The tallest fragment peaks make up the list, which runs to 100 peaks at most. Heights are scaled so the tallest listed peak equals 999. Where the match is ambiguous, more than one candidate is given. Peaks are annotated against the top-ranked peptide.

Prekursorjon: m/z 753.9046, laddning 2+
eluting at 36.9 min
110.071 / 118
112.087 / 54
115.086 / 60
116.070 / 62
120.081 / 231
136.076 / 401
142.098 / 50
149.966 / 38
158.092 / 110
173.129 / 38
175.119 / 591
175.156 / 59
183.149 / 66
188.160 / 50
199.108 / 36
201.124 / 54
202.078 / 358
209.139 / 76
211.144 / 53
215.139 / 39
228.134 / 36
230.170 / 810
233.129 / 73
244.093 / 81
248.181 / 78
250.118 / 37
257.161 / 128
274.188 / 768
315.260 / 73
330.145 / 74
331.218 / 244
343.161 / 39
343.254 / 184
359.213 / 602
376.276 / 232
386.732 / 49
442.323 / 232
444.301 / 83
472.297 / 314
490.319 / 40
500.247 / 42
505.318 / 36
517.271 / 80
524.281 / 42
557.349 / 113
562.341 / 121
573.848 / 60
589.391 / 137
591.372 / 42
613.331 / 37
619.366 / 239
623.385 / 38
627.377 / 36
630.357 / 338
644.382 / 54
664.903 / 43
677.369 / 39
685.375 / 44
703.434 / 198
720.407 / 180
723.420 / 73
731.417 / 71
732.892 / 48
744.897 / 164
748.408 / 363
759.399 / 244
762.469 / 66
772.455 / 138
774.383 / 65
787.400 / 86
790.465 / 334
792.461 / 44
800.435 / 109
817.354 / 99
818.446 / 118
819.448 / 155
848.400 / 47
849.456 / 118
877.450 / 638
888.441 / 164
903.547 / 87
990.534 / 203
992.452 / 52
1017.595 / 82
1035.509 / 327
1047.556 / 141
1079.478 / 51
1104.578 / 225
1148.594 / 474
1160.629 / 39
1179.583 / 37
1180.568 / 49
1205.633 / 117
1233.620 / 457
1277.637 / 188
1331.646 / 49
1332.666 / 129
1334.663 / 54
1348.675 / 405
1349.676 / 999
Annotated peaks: 175.12 -> y1 +R; 274.19 -> y2 +V; 517.27 -> y5 +GGE; 630.36 -> y6 +L; 759.40 -> y7 +E; 888.44 -> y8 +E; 1035.51 -> y9 +F; 1148.59 -> y10 +L; 359.21 -> b1 +[TMT6plex]-E; 472.30 -> b2 +L; 619.37 -> b3 +F; 748.41 -> b4 +E; 877.45 -> b5 +E; 990.53 -> b6 +L; 1047.56 -> b7 +G; 1104.58 -> b8 +G; 1233.62 -> b9 +E; 158.09 -> y1-17; 257.16 -> y2-17; 500.25 -> y5-17; 613.33 -> y6-17; 331.22 -> a1; 444.30 -> a2; 591.37 -> a3; 849.46 -> a5; 1205.63 -> a9; 744.90 -> parent-18(2+); 228.13 -> int. LGG; 244.09 -> int. GGE; 343.16 -> int. GGEV; 112.09 -> imm R-17; 120.08 -> imm F; 230.17 -> whole tag
Proposed peptides:
* [TMT6plex]-ELFEELGGEVR (99%)
Chemical formula: C64[13C]4H108N15[15N]O22 | Calculated monoisotopic mass: 1505.7929 Da | Error: +1.2 ppm | Bonds covered: 10 of 10 | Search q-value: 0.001 | Protein: L-2-hydroxyglutarate oxidase (EG352_10410, A0AAD1DUT1) | Precursor neutral mass: 1505.795 Da | Residues the ladder does not order: none

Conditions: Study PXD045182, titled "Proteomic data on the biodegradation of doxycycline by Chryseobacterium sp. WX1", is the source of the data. The origin of the sample is Chryseobacterium sp. P567. Cells lysed in 8 M urea/1% SDS with sonication, BCA quantified, reduced, alkylated, digested; peptides TMT-labelled, pooled, fractionated by high-pH C18 UPLC; fractions analysed on Orbitrap Exploris 480. The sample: strain: WX1; material: cells; time: 24 h; medium: doxycycline degradation medium. The enzyme used for digestion was trypsin. Instrument: Orbitrap Exploris 480, HCD.